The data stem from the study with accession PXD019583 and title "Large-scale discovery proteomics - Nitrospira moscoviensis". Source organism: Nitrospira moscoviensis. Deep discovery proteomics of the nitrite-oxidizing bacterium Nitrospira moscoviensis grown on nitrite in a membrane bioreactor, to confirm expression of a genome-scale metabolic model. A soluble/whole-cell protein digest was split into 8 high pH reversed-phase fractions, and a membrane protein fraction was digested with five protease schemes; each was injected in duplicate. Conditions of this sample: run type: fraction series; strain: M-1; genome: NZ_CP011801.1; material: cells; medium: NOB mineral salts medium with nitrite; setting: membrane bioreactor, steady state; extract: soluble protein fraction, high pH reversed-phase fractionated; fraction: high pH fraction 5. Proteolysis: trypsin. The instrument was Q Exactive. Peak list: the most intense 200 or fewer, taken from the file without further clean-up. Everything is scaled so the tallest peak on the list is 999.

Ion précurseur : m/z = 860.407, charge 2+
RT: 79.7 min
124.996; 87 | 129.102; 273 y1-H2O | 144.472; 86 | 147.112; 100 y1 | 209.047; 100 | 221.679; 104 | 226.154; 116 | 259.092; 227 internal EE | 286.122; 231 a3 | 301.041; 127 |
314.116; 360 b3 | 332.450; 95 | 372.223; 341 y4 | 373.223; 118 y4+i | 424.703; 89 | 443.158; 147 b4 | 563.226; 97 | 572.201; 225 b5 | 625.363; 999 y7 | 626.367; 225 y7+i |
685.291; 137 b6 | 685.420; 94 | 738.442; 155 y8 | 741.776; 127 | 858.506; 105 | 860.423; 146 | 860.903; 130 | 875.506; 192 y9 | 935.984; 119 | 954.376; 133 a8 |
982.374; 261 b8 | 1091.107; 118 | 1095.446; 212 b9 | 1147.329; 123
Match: C[+39.9949]GIEELC[+57.0215]HIPGVGPAK [70%]; other [30%]
Measured neutral mass: 1718.799 Da